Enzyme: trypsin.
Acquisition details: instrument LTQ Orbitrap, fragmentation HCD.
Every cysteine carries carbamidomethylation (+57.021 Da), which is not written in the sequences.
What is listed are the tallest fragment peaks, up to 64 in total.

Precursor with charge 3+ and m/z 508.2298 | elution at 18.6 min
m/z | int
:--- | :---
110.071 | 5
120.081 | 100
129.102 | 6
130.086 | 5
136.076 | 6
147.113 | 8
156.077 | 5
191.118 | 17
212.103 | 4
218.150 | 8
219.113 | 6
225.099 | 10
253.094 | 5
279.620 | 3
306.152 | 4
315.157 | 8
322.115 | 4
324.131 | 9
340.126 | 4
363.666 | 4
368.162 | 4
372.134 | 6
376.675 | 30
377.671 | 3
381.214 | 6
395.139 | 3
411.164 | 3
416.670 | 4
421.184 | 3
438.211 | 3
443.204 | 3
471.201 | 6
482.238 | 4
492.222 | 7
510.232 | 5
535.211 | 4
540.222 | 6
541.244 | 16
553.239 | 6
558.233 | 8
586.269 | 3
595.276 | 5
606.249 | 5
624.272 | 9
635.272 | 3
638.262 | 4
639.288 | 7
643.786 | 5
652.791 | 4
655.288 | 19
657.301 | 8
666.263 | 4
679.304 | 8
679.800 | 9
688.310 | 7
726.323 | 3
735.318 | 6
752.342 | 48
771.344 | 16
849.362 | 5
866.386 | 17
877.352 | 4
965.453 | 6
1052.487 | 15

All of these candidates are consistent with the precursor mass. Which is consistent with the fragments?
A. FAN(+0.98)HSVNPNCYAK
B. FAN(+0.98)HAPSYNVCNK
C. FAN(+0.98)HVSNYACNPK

A.

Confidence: confident
Ions assigned: 110.071 immonium H, 120.081 immonium F, 129.102 y1-H2O, 130.086 y1-NH3, 136.076 immonium Y, 147.113 y1, 191.118 a2, 212.103 int(NP), 218.150 y2, 219.113 b2, 225.099 int(HS), 253.094 int(N(+0.98)H), 279.620 b5++, 322.115 int(N(+0.98)HS-H2O), 324.131 int(AN(+0.98)H), 340.126 int(N(+0.98)HS), 368.162 y6-NH3++, 372.134 int(PNC), 376.675 y6++, 381.214 y3, 395.139 int(CYA), 411.164 int(AN(+0.98)HS), 438.211 int(HSVN), 443.204 a4, 471.201 b4, 540.222 b5-H2O, 541.244 y4, 558.233 b5, 586.269 y10-H2O++, 595.276 y10++, 638.262 y5-NH3, 639.288 b6-H2O, 643.786 y11-H2O++, 652.791 y11++, 655.288 y5, 657.301 b6, 679.304 y12-H2O++, 679.800 y12-NH3++, 688.310 y12++, 735.318 y6-NH3, 752.342 y6, 771.344 b7, 849.362 y7-NH3, 866.386 y7, 965.453 y8, 1052.487 y9